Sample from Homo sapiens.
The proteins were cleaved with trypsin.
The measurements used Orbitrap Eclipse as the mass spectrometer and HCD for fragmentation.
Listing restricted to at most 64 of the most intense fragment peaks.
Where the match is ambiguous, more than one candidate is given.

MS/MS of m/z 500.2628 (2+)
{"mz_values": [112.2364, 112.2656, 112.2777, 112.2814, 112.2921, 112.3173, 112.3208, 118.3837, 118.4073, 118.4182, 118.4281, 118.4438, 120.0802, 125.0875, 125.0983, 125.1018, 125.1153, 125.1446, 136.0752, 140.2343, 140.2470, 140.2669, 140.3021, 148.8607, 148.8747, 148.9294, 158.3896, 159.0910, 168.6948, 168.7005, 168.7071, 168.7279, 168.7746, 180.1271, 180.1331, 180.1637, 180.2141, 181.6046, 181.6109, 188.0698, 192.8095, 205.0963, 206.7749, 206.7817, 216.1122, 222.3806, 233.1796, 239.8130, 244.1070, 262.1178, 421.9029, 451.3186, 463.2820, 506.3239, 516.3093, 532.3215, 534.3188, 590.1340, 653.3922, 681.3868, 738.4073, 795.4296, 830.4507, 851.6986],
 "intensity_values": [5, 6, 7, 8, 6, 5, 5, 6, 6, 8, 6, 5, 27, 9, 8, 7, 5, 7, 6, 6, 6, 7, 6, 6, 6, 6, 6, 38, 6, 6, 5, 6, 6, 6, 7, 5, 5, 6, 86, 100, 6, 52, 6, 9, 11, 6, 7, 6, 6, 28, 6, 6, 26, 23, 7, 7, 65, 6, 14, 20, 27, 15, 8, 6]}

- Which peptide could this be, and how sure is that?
  (tmtpro)-GTAFGGW
Confidence: 95%

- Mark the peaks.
  b3 (534.3188) | y1 (205.0963) | imm W (159.0910) | y2 (262.1178) | b5 (738.4073) | imm F (120.0802) | b2 (463.2820) | a3 (506.3239) | b4 (681.3868) | b6 (795.4296) | a4 (653.3922) | b3-H2O (516.3093) | y2-H2O (244.1070)

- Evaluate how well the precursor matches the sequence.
  Calculated m/z 500.2646 implies an error of -3.6 ppm.

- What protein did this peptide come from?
  Alcohol dehydrogenase class-3 (ADH5, P11766), residues 316 to 322.

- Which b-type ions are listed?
  b2, b3, b4, b5 and b6.

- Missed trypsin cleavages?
  No missed sites.